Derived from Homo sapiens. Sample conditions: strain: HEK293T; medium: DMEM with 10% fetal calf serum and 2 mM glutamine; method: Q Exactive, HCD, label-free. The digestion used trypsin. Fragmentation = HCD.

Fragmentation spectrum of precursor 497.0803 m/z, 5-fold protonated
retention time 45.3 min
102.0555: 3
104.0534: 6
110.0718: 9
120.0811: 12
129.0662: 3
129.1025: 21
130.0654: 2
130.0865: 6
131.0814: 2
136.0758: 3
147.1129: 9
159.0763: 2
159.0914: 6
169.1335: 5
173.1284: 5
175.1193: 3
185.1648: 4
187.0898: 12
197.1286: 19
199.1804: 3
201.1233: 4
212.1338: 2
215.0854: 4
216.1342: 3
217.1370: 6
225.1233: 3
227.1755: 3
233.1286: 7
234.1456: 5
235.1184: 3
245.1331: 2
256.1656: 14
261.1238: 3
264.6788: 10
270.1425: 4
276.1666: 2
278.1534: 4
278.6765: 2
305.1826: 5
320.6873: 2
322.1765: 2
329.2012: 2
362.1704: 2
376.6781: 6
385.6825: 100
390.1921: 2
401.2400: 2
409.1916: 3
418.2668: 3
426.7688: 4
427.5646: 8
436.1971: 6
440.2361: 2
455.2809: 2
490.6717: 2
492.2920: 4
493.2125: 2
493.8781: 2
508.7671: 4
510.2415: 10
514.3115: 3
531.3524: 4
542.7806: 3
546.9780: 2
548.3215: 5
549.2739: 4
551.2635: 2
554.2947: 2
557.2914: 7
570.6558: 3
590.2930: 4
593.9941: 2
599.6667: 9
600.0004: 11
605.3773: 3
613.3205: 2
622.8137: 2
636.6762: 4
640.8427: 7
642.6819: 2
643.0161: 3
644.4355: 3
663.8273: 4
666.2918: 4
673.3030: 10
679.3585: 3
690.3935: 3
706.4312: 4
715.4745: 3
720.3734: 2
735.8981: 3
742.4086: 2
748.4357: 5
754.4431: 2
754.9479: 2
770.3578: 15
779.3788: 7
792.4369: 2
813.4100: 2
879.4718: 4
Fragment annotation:
- y1 +K, 147.11
- y2 +S, 234.15
- y3 +A, 305.18
- y4 +L, 418.27
- y5 +L, 531.35
- y6 +L, 644.44
- y7 +A, 715.47
- y8++ +H, 426.77
- y9++ +G, 455.28
- y10++ +W, 548.32
- y13++ +NGL, 690.39
- y14++ +K, 754.44
- y15+++ +M, 546.98
- y16+++ +A, 570.66
- y17+++ +S, 599.67
- y18+++ +E, 642.68
- b2++ +KK, 129.10
- b5++ +DAL, 278.68
- b17+++, 613.32
- y1-NH3, 130.09
- y2-H2O, 216.13
- y4-NH3, 401.24
- y4-NH3++, 201.12
- Imm-E, 102.06
- Imm-M, 104.05
- Imm-H, 110.07
- Imm-W, 159.09
- y17+++ 13C, 600.00
- y18+++ 13C, 643.02
- y14++ 13C, 754.95
Peptide call: KKDALESAMKNGLWGHALLLASK (almost certain, 99%)
PTMs: none | Chemical formula: C111H185N31O31S | Monoisotopic mass: 2480.3573 Da | Source protein: Protein transport protein Sec16A (SEC16A, O15027) | Protein positions: 1630-1652 | Species: Homo sapiens | Neutral mass: 2480.365 Da